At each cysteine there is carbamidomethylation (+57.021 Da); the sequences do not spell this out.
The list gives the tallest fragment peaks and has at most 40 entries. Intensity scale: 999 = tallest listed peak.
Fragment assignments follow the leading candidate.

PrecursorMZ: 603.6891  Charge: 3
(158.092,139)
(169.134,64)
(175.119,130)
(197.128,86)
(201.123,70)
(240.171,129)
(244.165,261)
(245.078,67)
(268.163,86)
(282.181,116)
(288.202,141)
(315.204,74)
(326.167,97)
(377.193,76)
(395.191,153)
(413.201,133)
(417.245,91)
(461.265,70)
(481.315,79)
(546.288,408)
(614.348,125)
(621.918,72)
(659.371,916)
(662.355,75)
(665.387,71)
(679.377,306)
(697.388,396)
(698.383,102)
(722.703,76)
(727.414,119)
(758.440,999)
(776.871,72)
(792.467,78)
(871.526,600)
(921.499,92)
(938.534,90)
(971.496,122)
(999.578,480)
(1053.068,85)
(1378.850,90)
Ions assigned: y1-NH3 158.092, internal PV-CO 169.134, y1 175.119, internal PV 197.128, internal SI 201.123, b2-NH3 268.163, y2 288.202, internal PVES 413.201, y3 417.245, b4 481.315, y4 546.288, y5 659.371, b6-H2O 679.377, b6 697.388, y6 758.440, b7-H2O 792.467, y7 871.526, b8-NH3 921.499, b8 938.534, y8 999.578
Top candidate: [Carbamyl]-KLPVESIQIVLEELR, probability 0.99
Mods: carbamylation on the N-terminus | Monoisotopic mass: 1808.0407 Da | Share of listed intensity explained: 72% | Taxon: Homo sapiens | Precursor neutral mass: 1808.045 Da

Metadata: organism=Homo sapiens. The digestion used trypsin. Spectra were acquired by HCD fragmentation.